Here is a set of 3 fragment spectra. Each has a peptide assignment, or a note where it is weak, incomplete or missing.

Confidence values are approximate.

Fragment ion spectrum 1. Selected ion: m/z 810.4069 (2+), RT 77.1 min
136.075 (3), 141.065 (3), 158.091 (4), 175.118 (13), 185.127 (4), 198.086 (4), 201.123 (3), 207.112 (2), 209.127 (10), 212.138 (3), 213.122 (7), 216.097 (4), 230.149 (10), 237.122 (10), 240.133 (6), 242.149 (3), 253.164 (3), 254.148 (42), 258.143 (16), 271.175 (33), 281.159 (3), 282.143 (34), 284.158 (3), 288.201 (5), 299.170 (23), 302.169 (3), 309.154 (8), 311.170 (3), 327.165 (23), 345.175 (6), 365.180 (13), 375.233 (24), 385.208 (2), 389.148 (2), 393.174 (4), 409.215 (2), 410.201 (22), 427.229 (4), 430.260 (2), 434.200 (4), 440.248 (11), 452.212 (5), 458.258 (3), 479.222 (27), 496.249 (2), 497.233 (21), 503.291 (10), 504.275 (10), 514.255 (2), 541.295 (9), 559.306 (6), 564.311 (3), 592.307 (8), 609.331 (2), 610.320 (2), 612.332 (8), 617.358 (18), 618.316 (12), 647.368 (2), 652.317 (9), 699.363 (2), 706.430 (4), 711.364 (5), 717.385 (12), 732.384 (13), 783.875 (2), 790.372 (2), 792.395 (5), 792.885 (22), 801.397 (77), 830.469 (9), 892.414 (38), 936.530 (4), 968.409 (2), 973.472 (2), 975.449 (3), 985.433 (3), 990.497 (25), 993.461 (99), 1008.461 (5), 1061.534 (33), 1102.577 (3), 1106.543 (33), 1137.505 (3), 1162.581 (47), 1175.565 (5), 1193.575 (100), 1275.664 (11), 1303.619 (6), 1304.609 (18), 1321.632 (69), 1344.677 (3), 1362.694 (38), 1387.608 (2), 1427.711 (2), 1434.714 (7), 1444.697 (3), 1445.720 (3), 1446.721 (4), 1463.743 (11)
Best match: (cam)-QLQSLTC(cam)DLESLR
ID confidence: 0.30
Alternatives: none
Assigned peaks: {"1193.575": "y(10)", "993.461": "y(8)", "801.397": "parent-H2O(2+)", "1321.632": "y(11)", "892.414": "y(7)", "282.143": "b(2)-NH3", "1106.543": "y(9)", "271.175": "a(2)", "375.233": "y(3)", "299.170": "b(2)", "410.201": "b(3)-NH3", "497.233": "y(8)(2+)", "1304.609": "y(11)-NH3", "617.358": "y(5)", "175.118": "y(1)", "732.384": "y(6)", "504.275": "y(4)", "652.317": "y(11)-H2O(2+)", "1434.714": "y(12)", "1303.619": "y(11)-H2O", "288.201": "y(2)", "1175.565": "y(10)-H2O", "711.364": "b(6)-NH3", "198.086": "int(QS-H2O)", "158.091": "a(1)", "216.097": "int(QS)", "427.229": "b(3)", "302.169": "int(SLT)", "975.449": "y(8)-H2O", "242.149": "int(LQ)", "281.159": "b(2)-H2O", "284.158": "int(SLT-H2O)", "985.433": "b(8)-H2O", "201.123": "int(SL)", "609.331": "b(5)-H2O", "389.148": "int(C(cam)DL)", "514.255": "b(4)", "496.249": "b(4)-H2O", "610.320": "b(5)-NH3", "409.215": "b(3)-H2O"}

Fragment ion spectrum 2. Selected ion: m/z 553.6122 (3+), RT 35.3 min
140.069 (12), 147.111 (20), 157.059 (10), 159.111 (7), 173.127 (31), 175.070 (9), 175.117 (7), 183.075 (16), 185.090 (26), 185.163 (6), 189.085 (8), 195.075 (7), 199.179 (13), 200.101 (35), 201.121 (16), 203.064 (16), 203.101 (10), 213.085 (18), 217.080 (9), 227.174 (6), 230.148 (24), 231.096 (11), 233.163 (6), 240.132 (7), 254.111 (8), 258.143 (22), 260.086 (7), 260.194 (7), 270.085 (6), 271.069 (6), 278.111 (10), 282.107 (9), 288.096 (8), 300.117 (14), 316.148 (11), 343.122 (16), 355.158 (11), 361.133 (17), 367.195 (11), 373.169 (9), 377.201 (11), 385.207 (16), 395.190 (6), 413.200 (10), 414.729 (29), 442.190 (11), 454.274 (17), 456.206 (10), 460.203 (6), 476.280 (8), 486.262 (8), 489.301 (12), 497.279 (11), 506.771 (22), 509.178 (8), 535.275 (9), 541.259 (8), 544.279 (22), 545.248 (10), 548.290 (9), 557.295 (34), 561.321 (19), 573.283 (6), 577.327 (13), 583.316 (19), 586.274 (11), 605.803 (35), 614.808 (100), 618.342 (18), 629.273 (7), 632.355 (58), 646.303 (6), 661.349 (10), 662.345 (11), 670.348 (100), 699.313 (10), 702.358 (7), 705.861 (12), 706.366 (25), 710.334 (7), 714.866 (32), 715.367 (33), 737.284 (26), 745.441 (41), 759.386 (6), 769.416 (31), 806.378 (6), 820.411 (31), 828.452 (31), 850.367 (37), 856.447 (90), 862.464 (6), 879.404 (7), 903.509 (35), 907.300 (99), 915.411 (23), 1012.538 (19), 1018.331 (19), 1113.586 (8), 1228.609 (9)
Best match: ETSLDTK(fo)SVSEGHLK
ID confidence: 0.90
Alternatives: none
Backbone bonds with an ion: 11 of 14; From protein: Glial fibrillary acidic protein (GFAP, P14136); Protein's organism: Homo sapiens
Assigned peaks: {"614.808": "y(11)(2+)", "670.348": "y(6)", "856.447": "y(8)", "605.803": "y(11)-H2O(2+)", "557.295": "y(10)(2+)", "715.367": "y(13)(2+)+i", "714.866": "y(13)(2+)", "769.416": "y(7)", "506.771": "y(9)(2+)", "147.111": "y(1)", "1012.538": "y(9)", "583.316": "y(5)", "213.085": "b(2)-H2O", "454.274": "y(4)", "385.207": "y(7)(2+)", "300.117": "b(3)-H2O", "705.861": "y(13)-H2O(2+)", "316.148": "int(SLD)", "231.096": "b(2)", "355.158": "int(DTK(fo)-H2O)", "662.345": "y(12)-H2O(2+)", "413.200": "b(4)-H2O", "203.101": "a(2)", "548.290": "y(10)-H2O(2+)", "1228.609": "y(11)", "373.169": "int(DTK(fo))", "1113.586": "y(10)", "260.194": "y(2)", "629.273": "b(6)-H2O", "460.203": "int(DTK(fo)S)"}

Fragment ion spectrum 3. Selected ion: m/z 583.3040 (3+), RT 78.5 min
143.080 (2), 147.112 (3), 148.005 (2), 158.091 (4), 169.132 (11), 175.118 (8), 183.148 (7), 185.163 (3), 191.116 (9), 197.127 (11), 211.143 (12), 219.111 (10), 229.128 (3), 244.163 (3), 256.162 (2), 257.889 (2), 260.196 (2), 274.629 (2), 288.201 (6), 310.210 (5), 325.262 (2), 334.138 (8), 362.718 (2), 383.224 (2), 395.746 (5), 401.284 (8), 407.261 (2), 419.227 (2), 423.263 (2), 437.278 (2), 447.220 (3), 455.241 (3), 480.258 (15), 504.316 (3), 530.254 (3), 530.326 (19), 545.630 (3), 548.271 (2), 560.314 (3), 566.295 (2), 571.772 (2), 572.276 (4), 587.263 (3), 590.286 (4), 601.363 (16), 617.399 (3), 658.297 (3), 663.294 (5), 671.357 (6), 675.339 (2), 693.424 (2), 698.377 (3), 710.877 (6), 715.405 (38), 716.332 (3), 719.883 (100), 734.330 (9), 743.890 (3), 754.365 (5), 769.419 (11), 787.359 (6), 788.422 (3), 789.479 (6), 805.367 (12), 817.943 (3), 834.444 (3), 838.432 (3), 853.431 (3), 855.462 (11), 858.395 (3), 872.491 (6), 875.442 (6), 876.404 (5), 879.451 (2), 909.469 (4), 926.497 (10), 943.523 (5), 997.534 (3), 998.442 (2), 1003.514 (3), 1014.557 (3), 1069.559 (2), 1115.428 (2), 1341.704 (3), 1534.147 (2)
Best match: FADLTDAAAR(cit)NAELLR
ID confidence: 0.90
Alternatives: none
Backbone bonds with an ion: 14 of 15; From protein: Glial fibrillary acidic protein (GFAP, P14136); Protein's organism: Homo sapiens
Assigned peaks: {"715.405": "y(6)", "530.326": "y(4)", "601.363": "y(5)", "805.367": "b(8)", "855.462": "y(7)-NH3", "926.497": "y(8)-NH3", "219.111": "b(2)", "191.116": "a(2)", "734.330": "b(7)", "401.284": "y(3)", "334.138": "b(3)", "175.118": "y(1)", "872.491": "y(7)", "787.359": "b(8)-H2O", "288.201": "y(2)", "663.294": "b(6)", "876.404": "b(9)", "943.523": "y(8)", "158.091": "y(1)-NH3", "997.534": "y(9)-NH3", "1014.557": "y(9)", "698.377": "y(6)-NH3", "229.128": "int(AR(cit))", "858.395": "b(9)-H2O", "530.254": "b(5)-H2O", "447.220": "b(4)", "419.227": "a(4)", "548.271": "b(5)", "143.080": "int(AA)"}

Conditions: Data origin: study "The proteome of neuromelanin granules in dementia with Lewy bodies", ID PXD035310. Sample origin: Homo sapiens. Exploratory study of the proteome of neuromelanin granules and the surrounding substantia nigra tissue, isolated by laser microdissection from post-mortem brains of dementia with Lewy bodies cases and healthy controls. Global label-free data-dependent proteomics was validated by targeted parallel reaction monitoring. Digestion: trypsin. Instrument: Orbitrap Fusion Lumos, HCD.